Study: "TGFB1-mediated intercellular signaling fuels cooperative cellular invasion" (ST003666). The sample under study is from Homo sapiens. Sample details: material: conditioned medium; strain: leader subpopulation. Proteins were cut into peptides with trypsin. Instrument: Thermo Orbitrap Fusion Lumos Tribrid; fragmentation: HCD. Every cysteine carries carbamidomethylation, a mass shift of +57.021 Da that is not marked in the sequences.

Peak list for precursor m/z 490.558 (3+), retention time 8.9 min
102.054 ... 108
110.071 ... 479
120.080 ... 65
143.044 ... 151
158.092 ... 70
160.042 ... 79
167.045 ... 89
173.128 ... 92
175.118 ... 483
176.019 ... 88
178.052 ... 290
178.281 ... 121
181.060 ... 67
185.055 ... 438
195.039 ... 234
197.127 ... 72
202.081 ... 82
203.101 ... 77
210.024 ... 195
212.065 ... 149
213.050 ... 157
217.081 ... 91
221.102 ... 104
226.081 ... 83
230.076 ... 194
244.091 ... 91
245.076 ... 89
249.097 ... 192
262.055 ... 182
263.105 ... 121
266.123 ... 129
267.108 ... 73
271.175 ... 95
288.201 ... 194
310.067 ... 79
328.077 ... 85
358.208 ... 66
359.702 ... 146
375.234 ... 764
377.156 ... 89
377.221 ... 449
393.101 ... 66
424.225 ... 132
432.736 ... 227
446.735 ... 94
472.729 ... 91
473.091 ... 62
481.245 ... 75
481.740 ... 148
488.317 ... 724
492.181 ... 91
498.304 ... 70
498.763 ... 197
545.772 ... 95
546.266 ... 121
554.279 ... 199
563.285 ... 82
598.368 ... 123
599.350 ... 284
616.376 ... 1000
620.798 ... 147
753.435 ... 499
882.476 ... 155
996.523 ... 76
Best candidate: DNDENEHQLSLR
Est. probability: 99%
Competing matches: none in contention
Elemental formula: C58H92N20O25
Share of listed intensity explained: 67%
Bonds covered: 10 of 11
Measured neutral mass: 1468.652 Da
Specificity: one end was not made by the enzyme
Residues the ladder does not order: D1-N2
Fragment annotation:
y5: 616.376
y3: 375.234
y4: 488.317
y6: 753.435
y1: 175.118
imm(H): 110.071
y6++: 377.221
y5-NH3: 599.350
y7-H2O++: 432.736
y9-H2O++: 554.279
y8++: 498.763
y2: 288.201
b2: 230.076
internal EH-H2O: 249.097
b2-NH3: 213.050
y7: 882.476
b2-H2O: 212.065
y10++: 620.798
internal HQ: 266.123
y5-H2O: 598.368
imm(E): 102.054
y2-NH3: 271.175
internal EN: 244.091
internal DE-CO: 217.081
internal DE: 245.076
b3-NH3: 328.077
internal EN-H2O: 226.081
y9++: 563.285
a2: 202.081
y8: 996.523
internal EH: 267.108
y1-NH3: 158.092
y3-NH3: 358.208